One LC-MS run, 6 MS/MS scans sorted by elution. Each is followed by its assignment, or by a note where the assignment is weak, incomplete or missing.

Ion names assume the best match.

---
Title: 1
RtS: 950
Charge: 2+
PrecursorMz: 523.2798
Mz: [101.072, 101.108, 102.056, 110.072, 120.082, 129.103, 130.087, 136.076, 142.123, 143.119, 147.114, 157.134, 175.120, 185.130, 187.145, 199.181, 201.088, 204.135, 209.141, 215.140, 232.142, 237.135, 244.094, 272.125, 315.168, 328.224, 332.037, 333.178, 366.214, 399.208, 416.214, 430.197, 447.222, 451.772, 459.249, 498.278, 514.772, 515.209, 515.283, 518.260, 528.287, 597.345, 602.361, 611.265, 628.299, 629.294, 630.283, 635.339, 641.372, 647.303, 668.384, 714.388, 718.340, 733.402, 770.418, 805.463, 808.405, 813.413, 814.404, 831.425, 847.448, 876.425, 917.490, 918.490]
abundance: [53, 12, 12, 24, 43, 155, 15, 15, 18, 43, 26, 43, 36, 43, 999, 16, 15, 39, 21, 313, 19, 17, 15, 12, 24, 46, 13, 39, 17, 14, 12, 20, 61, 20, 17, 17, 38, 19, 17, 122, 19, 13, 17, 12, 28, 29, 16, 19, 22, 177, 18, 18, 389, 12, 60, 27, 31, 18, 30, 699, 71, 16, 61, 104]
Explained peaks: imm K (101.108) | imm E (102.056) | y1-H2O (129.103) | y1-NH3 (130.087) | y1 (147.114) | internal LA-CO (157.134) | internal LA (185.130) | a2 (187.145) | internal AE (201.088) | y2 (204.135) | b2 (215.140) | internal NE (244.094) | internal AEA (272.125) | y3-H2O (315.168) | b3 (328.224) | y3 (333.178) | y8++ (416.214) | y4-NH3 (430.197) | y4 (447.222) | prec-NH3++ (514.772) | y5 (518.260) | y6-H2O (629.294) | y6 (647.303) | y7 (718.340) | y8-H2O (813.413) | y8-NH3 (814.404) | y8 (831.425)
Proposed sequence: TILAEANEGK 90%
Error: -0.1 ppm; Intensity explained: 77%; Bond coverage: 8 of 9; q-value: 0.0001; Observed mass: 1044.545 Da

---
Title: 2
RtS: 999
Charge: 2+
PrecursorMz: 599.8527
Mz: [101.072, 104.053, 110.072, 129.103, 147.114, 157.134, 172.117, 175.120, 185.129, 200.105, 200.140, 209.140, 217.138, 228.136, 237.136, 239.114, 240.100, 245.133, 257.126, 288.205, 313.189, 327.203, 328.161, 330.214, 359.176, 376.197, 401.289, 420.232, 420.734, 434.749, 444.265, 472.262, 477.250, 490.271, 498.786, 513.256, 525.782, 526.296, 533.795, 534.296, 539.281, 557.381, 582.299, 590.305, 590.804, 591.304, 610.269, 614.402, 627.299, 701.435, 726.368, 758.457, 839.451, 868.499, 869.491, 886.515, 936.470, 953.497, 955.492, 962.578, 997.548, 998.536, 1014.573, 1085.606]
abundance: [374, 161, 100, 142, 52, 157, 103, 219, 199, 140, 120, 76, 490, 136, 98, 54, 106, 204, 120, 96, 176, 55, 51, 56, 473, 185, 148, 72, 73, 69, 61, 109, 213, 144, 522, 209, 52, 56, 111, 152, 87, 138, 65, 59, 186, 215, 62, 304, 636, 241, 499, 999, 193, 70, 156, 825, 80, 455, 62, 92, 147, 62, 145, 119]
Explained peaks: imm Q (101.072) | a2 (157.134) | y1 (175.120) | b2 (185.129) | internal AQ (200.105) | internal QQ (257.126) | y2 (288.205) | b3 (313.189) | internal GGVI (327.203) | internal AQQ (328.161) | y3 (401.289) | y10-H2O++ (498.786) | y5 (557.381) | y6 (614.402) | y7 (701.435) | y8 (758.457) | y9-H2O (868.499) | y9-NH3 (869.491) | y9 (886.515) | y10-NH3 (997.548) | y10 (1014.573) | y11 (1085.606)
Proposed sequence: IAQQGSGGVIIR 99%
Error: +6.6 ppm; Intensity explained: 45%; Bond coverage: 10 of 11; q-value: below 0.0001; Observed mass: 1197.691 Da
Looks chimeric with: MLNLVNHGSGR (2+), giving b2 (245.133) | b3 (359.176) | y4 (376.197) | b4 (472.262) | y5 (513.256) | y6 (627.299) | y7 (726.368) | y8 (839.451) | y9 (953.497)

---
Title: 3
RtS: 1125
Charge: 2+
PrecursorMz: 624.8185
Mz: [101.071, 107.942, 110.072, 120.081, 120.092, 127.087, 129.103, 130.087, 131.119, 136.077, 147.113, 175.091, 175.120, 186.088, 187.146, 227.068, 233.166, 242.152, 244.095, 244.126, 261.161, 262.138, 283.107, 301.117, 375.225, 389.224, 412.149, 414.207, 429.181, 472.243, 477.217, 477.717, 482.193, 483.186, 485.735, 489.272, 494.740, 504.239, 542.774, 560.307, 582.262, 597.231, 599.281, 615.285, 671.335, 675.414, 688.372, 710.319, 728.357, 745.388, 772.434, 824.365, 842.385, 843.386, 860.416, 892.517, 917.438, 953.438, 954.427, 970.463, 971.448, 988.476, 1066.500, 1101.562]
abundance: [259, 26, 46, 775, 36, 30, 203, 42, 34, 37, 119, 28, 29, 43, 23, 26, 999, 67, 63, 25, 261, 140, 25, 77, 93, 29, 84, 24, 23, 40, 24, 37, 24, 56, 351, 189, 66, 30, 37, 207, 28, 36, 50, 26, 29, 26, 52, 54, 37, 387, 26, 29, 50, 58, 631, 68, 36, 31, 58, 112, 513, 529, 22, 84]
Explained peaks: imm Q (101.071) | imm F (120.081) | y1-H2O (129.103) | y1-NH3 (130.087) | y1 (147.113) | internal GQ (186.088) | a2 (233.166) | internal LQ (242.152) | internal QD (244.095) | y2-H2O (244.126) | b2 (261.161) | y2 (262.138) | internal QDG (301.117) | y3 (375.225) | b3 (389.224) | y4-NH3 (472.243) | y9-H2O++ (485.735) | y4 (489.272) | y9++ (494.740) | y10-NH3++ (542.774) | y5 (560.307) | y6-NH3 (671.335) | y6 (688.372) | y7-NH3 (728.357) | y7 (745.388) | y8-NH3 (843.386) | y8 (860.416) | b9-NH3 (970.463) | y9-NH3 (971.448) | y9 (988.476) | y10 (1101.562)
Proposed sequence: FLQDGQANLDK 99%
Error: +6.3 ppm; Intensity explained: 85%; Bond coverage: 10 of 10; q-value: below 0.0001; Observed mass: 1247.622 Da

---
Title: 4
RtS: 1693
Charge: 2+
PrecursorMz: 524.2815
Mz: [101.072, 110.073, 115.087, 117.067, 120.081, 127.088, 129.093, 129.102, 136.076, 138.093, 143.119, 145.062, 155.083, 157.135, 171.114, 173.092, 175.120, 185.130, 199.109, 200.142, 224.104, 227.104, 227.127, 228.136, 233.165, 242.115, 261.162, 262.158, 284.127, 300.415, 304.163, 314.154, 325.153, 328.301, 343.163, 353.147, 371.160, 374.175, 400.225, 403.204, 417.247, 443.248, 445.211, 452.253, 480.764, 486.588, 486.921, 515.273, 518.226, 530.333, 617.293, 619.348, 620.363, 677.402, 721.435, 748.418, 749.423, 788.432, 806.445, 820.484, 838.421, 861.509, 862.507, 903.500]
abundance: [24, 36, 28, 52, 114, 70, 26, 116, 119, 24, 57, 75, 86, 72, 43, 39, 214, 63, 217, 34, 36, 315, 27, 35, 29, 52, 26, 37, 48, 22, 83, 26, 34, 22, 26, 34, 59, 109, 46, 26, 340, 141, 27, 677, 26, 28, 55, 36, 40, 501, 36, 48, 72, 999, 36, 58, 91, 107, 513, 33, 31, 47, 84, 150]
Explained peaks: a2 (117.067) | imm F (120.081) | internal GP-CO (127.088) | b2 (145.062) | internal GP (155.083) | y1 (175.120) | internal PE-CO (199.109) | b3-H2O (224.104) | internal PE (227.104) | internal FI-CO (233.165) | b3 (242.115) | internal FI (261.162) | internal GPE (284.127) | y2 (304.163) | a4 (343.163) | b4-H2O (353.147) | b4 (371.160) | internal PEF (374.175) | y3-NH3 (400.225) | y3 (417.247) | y7-H2O++ (443.248) | y7++ (452.253) | y8++ (480.764) | prec-H2O++ (515.273) | b5 (518.226) | y4 (530.333) | y5 (677.402) | y6-H2O (788.432) | y6 (806.445) | y7 (903.500)
Proposed sequence: SGPEFILER 99%
Error: +8.4 ppm; Intensity explained: 77%; Bond coverage: 8 of 8; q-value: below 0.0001; Observed mass: 1046.548 Da

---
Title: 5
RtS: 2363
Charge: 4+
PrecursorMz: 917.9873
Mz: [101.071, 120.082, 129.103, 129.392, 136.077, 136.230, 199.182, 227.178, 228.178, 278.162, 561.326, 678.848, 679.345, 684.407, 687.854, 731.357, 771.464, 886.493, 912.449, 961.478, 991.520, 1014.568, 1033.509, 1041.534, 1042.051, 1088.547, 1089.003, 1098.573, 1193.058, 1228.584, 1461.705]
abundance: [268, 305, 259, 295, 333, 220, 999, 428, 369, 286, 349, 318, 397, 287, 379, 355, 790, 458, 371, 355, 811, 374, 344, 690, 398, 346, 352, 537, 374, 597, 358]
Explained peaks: imm Q (101.071) | imm F (120.082) | y1-H2O (129.103) | imm Y (136.077) | a2 (199.182) | b2 (227.178) | y5 (561.326) | b13-H2O++ (678.848) | b13-NH3++ (679.345) | b13++ (687.854) | y7 (771.464) | y8 (886.493) | y18++ (991.520) | y19++ (1042.051) | y20++ (1098.573)
Proposed sequence: ILAGVDKDFQGETVLTPGHTIGYLEQDPLVDVTK 60%
Observed mass: 3667.920 Da

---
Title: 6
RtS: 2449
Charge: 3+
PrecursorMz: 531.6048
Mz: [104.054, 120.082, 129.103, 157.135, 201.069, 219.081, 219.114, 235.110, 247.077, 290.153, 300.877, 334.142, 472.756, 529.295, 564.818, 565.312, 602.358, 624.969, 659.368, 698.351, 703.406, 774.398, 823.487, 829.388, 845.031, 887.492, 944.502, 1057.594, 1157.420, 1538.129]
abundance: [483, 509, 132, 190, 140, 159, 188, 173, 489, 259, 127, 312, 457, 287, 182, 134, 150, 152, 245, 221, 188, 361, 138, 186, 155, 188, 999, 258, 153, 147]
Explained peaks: imm M (104.054) | imm F (120.082) | a2 (219.081) | internal FA (219.114) | b2 (247.077) | internal FAA (290.153) | internal DFA (334.142) | y8++ (472.756) | y9++ (529.295) | y10++ (564.818) | y5 (659.368) | y6 (774.398) | y8 (944.502) | y9 (1057.594)
Proposed sequence: MDFAALGLDFHSIR 90%
Error: +6.8 ppm; Intensity explained: 67%; Bond coverage: 6 of 13; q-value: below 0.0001; Observed mass: 1591.793 Da

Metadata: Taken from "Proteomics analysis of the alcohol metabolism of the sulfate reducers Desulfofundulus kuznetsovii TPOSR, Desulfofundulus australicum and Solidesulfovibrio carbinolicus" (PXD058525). Conditions of this sample: material: cells; genotype: wild type; treatment: electron donor: methanol; dose: 20 mM; medium: sulfate basal medium with cobalt and vitamin B12; time: mid-exponential phase. The peptides result from digestion with trypsin. Acquisition details: instrument Orbitrap Exploris 480, fragmentation HCD.